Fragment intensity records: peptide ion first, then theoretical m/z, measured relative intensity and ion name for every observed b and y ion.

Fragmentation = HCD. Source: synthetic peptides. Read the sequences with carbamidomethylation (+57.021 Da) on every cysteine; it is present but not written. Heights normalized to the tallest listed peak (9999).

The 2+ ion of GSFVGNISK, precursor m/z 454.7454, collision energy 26
> 145.061/900 b2
> 147.113/400 y1
> 234.145/1300 y2
> 292.129/1400 b3
> 309.184/100 y6++
> 347.229/300 y3
> 382.719/1200 y7++
> 391.198/300 b4
> 461.272/500 y4
> 518.293/9999 y5
> 617.362/6298 y6
> 764.430/2300 y7

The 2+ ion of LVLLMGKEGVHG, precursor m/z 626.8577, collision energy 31
> 213.098/4399 y2
> 213.160/9999 b2
> 312.167/300 y3
> 326.244/7997 b3
> 369.188/1200 y4
> 407.697/1400 y8++
> 439.328/1500 b4
> 464.239/1899 y9++
> 498.231/800 y5
> 520.781/5898 y10++
> 570.316/1300 y11++
> 589.342/800 b11++
> 626.326/900 y6
> 683.347/5698 y7
> 814.388/7699 y8
> 927.472/4399 y9
> 941.549/300 b9
> 1040.556/3701 y10

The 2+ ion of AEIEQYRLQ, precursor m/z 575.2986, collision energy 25
> 147.076/2099 y1
> 201.087/9999 b2
> 260.160/1999 y2
> 314.171/3501 b3
> 354.195/600 y5++
> 416.262/3401 y3
> 418.717/600 y6++
> 443.214/1899 b4
> 445.722/400 b7++
> 475.259/5800 y7++
> 502.264/200 b8++
> 539.780/400 y8++
> 571.272/900 b5
> 579.325/6601 y4
> 707.383/7597 y5
> 734.336/400 b6
> 836.426/9198 y6
> 890.437/1400 b7
> 949.510/4799 y7
> 1003.521/1100 b8

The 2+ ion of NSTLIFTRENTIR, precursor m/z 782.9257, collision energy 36
> 175.119/9999 y1
> 202.082/3999 b2
> 288.203/1300 y2
> 303.130/2600 b3
> 389.251/1100 y3
> 416.214/1500 b4
> 445.246/1100 y7++
> 503.294/1600 y4
> 518.780/900 y8++
> 575.322/800 y9++
> 632.336/1300 y5
> 682.388/1000 y11++
> 1036.553/1300 y8
> 1277.648/1100 b11

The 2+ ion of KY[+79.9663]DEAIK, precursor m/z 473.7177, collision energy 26
> 147.113/9999 y1
> 260.197/1999 y2
> 331.234/1300 y3
> 372.132/900 b2
> 460.277/2199 y4
> 487.159/2900 b3
> 575.304/800 y5
> 616.201/2199 b4
> 687.239/8100 b5
> 800.323/8798 b6
> 818.333/3501 y6

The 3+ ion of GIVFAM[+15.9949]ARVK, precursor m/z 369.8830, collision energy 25
> 147.113/500 y1
> 171.113/2900 b2
> 246.181/200 y2
> 270.181/400 b3
> 310.681/700 y5++
> 346.200/3899 y6++
> 402.282/300 y3
> 419.734/9999 y7++
> 469.268/9501 y8++
> 473.319/1300 y4
> 620.355/1700 y5
> 691.392/4399 y6
> 838.460/800 y7

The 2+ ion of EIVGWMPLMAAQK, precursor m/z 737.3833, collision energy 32
> 147.113/600 y1
> 243.134/3300 b2
> 275.171/400 y2
> 346.208/800 y3
> 379.715/300 y7++
> 399.224/500 b4
> 417.246/1400 y4
> 548.286/1300 y5
> 585.303/500 b5
> 661.370/400 y6
> 716.344/400 b6
> 758.423/9999 y7
> 889.463/3798 y8
> 1075.543/1100 y9
> 1132.564/3401 y10
> 1231.633/1300 y11

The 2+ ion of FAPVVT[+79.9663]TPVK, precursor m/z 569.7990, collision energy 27
> 147.113/200 y1
> 219.113/600 b2
> 343.234/100 y3
> 444.282/200 y4
> 460.746/9999 y8++
> 496.265/200 y9++
> 724.364/500 y6
> 823.432/300 y7
> 920.485/1300 y8

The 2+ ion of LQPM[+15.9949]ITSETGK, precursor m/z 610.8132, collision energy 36
> 147.113/920 y1
> 204.134/1723 y2
> 242.150/5058 b2
> 261.132/230 y5++
> 305.182/2988 y3
> 434.225/804 y4
> 441.715/115 y8++
> 490.242/9999 y9++
> 521.257/2988 y5
> 622.304/5400 y6
> 735.388/5864 y7
> 787.402/345 b7
> 882.424/2184 y8
> 979.477/5864 y9

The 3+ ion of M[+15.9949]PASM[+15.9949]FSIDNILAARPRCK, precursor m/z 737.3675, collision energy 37
> 147.113/600 y1
> 245.095/3999 b2
> 307.143/600 y2
> 316.133/1700 b3
> 403.165/600 b4
> 486.282/400 y8++
> 542.824/500 y9++
> 560.297/2900 y4
> 599.846/9999 y10++
> 657.359/2600 y11++
> 713.901/2400 y12++
> 757.417/6201 y13++
> 787.436/500 y6
> 830.951/7099 y14++
> 858.473/600 y7
> 904.469/900 y15++
> 947.985/1300 y16++
> 971.557/700 y8
> 983.503/1000 y17++
> 1198.684/300 y10
> 1313.711/400 y11

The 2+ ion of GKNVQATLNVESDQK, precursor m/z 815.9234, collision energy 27
> 147.113/1800 y1
> 186.124/7299 b2
> 275.171/5000 y2
> 300.167/2700 b3
> 390.198/1400 y3
> 399.235/4199 b4
> 477.230/3401 y4
> 527.294/1999 b5
> 598.331/2500 b6
> 606.273/3899 y5
> 616.810/400 y11++
> 699.378/1000 b7
> 705.341/2099 y6
> 723.365/400 y13++
> 787.413/900 y14++
> 812.462/1500 b8
> 819.384/4899 y7
> 926.505/800 b9
> 932.468/3601 y8
> 1025.574/2099 b10
> 1033.516/7699 y9
> 1104.553/9999 y10
> 1154.616/1600 b11
> 1232.612/9101 y11
> 1241.648/500 b12
> 1331.680/4399 y12
> 1356.675/3899 b13
> 1445.723/3100 y13
> 1484.734/700 b14